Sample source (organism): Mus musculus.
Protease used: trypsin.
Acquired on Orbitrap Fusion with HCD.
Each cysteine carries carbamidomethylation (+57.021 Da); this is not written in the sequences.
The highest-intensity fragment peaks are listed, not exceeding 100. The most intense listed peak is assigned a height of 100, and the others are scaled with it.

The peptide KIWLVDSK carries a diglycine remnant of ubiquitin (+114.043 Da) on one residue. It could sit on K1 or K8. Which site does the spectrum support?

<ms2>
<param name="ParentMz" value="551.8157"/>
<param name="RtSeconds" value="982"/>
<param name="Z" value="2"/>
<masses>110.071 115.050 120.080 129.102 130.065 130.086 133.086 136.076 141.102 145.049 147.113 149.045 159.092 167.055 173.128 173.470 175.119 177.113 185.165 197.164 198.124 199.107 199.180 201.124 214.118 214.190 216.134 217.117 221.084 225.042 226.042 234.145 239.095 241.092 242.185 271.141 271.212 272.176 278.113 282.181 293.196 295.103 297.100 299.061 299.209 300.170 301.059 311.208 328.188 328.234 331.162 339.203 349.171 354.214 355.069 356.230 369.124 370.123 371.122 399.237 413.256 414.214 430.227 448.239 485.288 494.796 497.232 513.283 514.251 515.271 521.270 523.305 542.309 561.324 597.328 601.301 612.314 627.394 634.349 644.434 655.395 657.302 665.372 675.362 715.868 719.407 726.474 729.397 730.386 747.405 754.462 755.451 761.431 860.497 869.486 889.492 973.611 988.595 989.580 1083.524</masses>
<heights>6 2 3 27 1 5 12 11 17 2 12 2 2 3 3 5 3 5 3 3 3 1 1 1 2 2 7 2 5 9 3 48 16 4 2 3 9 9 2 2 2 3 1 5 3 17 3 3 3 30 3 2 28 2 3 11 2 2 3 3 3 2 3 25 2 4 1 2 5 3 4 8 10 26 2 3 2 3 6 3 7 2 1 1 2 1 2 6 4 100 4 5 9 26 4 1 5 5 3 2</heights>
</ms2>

Site assignment: K1 (K(gg)IWLVDSK). The signal assigned to y2+ at 234.145, y3+ at 349.171 and y6+ at 747.405 is compatible with K1 and not with K8.

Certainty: 99%
Ion assignments:
mz,ion
129.102,y1-H2O+
130.086,y1-NH3+
147.113,y1+
159.092,imm(W)
216.134,y2-H2O+
217.117,y2-NH3+
234.145,y2+
272.176,internal IW-CO
300.170,internal IW
328.188,internal LVD
328.234,a2+
331.162,y3-H2O+
339.203,b2-NH3+
349.171,y3+
356.230,b2+
399.237,internal WLV
413.256,internal IWL
430.227,y4-H2O+
448.239,y4+
542.309,b3+
561.324,y5+
627.394,a4+
655.395,b4+
729.397,y6-H2O+
747.405,y6+
754.462,b5+
860.497,y7+
869.486,b6+